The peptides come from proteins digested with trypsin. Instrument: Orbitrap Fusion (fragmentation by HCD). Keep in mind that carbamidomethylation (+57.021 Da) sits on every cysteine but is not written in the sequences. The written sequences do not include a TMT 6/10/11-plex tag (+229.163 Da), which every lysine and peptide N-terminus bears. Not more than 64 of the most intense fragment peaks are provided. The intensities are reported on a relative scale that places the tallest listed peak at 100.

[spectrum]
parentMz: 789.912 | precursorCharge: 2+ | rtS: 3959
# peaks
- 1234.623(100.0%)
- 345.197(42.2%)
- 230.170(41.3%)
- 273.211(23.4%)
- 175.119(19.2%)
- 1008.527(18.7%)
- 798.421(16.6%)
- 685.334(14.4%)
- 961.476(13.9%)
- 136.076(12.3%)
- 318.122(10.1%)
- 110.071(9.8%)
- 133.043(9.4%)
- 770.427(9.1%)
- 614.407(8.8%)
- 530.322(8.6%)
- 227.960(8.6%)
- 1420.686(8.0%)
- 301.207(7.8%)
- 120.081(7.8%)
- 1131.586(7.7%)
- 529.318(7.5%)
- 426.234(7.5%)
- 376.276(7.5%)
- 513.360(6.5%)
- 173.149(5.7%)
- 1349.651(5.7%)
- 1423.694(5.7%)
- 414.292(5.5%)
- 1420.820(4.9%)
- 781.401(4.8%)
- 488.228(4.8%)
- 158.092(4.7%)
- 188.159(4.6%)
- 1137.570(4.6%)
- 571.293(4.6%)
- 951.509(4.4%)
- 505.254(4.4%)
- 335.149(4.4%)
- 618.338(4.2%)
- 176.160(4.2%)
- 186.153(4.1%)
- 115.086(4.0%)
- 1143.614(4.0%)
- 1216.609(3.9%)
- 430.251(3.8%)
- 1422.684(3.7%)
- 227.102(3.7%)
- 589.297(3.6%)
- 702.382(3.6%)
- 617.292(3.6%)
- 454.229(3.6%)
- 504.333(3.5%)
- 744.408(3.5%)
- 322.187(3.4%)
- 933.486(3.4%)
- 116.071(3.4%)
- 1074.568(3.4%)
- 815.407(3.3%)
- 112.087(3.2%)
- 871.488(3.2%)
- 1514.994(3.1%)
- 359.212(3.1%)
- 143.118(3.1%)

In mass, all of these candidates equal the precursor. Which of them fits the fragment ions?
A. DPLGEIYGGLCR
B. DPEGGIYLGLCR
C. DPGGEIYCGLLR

Best fit: B
For the b and y ions, the match counts are 8 for A, 16 for B and 9 for C.

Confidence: secure, 99%
What each peak is:
112.09  immonium R-NH3
133.04  immonium C(cam)
136.08  immonium Y
158.09  y1-NH3
175.12  y1
227.10  int PE
230.17  whole tag
318.12  y2-NH3
335.15  y2
345.20  b1
454.23  int PEGGI
488.23  y4-NH3
505.25  y4
571.29  b3
617.29  int PEGGIY
618.34  y5
685.33  b5
770.43  a6
781.40  y6
798.42  b6
933.49  a7
951.51  y8
961.48  b7
1008.53  y9
1074.57  b8
1131.59  b9
1137.57  y10
1216.61  y11-H2O
1234.62  y11